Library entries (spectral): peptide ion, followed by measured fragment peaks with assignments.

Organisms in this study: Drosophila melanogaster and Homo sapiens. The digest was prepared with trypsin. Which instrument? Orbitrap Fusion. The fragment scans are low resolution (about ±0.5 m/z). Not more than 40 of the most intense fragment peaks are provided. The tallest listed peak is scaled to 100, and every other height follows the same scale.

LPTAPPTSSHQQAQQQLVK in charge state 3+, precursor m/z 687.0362
129.11 5 y1-H2O
147.08 6 y1
171.08 5
181.05 7
183.21 9 a2
199.11 6
211.14 7 b2
250.09 4
252.14 11
270.09 9
312.17 7 b3
355.18 5 a4
365.20 5 b4-H2O
383.20 8 b4
401.17 6
559.75 17 b11++ or y15+++
611.15 6
613.22 5
649.56 20
659.88 12
678.46 8 b7
684.25 6
716.24 5
716.91 7
765.59 4
766.43 4
783.23 4
790.56 17 y14++
814.34 4 y7
830.15 6
831.00 4
839.07 100 y15++
839.95 30
874.61 22 y16++
875.48 4
912.31 4
925.18 15 y17++
925.96 4
930.12 6
973.72 5 y18++
Confidence: 99%

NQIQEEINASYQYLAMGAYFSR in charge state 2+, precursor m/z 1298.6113
136.06 14 Y immonium
226.12 39
243.04 100 b2
244.01 15
257.96 13
327.02 12
328.07 11
339.04 12 b3-NH3
356.01 42 b3
356.96 14 b3 isotope
369.73 26
409.17 27 y3
454.98 14
484.10 19 b4
484.95 11
500.11 12
572.17 18 y4
573.19 11
596.10 18 b5-NH3
613.17 29 b5
645.23 16
697.04 11
700.22 62 y6
725.09 17 b6-NH3
742.17 20 b6
743.39 11
799.10 16
827.33 12 a7
831.24 47 y7
842.31 11
855.33 11 b7
864.18 11
902.34 33 y8
903.07 19
946.53 13
1015.45 38 y9
1016.54 18 y9 isotope
1075.79 13
1178.44 15 y10
1179.70 13
Confidence: 99%